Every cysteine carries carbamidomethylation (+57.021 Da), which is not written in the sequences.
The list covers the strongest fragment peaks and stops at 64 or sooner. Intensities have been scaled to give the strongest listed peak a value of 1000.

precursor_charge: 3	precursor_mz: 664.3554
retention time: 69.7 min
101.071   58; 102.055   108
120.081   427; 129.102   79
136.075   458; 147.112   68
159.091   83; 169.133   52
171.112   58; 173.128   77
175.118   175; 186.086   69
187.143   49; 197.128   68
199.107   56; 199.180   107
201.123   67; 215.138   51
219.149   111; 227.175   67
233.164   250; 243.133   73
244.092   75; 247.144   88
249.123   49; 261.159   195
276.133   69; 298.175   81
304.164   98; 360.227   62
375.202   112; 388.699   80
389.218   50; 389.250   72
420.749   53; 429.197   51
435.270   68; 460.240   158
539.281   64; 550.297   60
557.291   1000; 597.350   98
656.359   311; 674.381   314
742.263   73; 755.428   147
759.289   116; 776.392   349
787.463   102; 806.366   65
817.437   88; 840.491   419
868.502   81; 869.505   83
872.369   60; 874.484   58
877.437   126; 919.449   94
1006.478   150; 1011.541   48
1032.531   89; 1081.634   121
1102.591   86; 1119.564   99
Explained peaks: y_1 +K = 147.112 | y_4 +PSE = 460.240 | y_5 +P = 557.291 | y_6 +V = 656.359 | y_7 +V = 755.428 | y_10 +ANA = 1011.541 | b_2 +FL = 261.159 | b_7 = 817.437 | y_1-H2O = 129.102 | y_5-H2O = 539.281 | a_2 = 233.164 | Q immonium = 101.071 | E immonium = 102.055 | F immonium = 120.081 | Y immonium = 136.075
Top hit: FLLSDQLYANAVVPPSEK
Confidence: 90%
Other candidates: none in contention
PTMs: none
Molecular formula: C92H143N21O28
Theoretical neutral mass: 1990.0411 Da
Error: +1.6 ppm
Explained intensity: 42%
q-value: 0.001
Source protein: Prefoldin subunit 3 (LOC116286305, A0A6P8H7D5)
Position in protein: 112-129
Observed mass: 1990.044 Da

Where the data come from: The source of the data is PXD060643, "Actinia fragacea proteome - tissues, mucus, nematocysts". Sample origin: Actinia fragacea. The sample: material: nematocysts; extract: SDT buffer protein extract, trypsin digest. Proteins were proteolysed with trypsin. Measured on Q Exactive HF.